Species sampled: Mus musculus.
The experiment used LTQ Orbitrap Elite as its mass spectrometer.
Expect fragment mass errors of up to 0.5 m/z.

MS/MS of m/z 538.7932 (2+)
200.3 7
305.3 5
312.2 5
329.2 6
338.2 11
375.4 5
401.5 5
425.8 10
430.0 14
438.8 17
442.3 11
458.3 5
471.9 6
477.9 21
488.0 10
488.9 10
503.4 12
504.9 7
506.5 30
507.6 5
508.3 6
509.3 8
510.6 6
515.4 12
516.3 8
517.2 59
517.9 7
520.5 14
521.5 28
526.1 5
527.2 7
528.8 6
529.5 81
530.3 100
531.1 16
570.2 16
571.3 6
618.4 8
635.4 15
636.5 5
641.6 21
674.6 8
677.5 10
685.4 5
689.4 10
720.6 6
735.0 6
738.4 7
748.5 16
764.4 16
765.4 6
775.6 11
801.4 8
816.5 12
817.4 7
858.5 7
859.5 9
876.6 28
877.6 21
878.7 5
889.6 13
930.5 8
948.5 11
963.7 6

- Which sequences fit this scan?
  [Acetyl]-ALTMSRDIK
Chance of being right: 99%

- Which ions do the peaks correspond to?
  * 618.4 = y5
* 425.8 = y7^2+ +TM
* 963.7 = y8 +L
* 930.5 = b8
* 685.4 = b6-NH3
* 529.5 = parent-H2O^2+

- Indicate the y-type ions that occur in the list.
  y5, y7 and y8.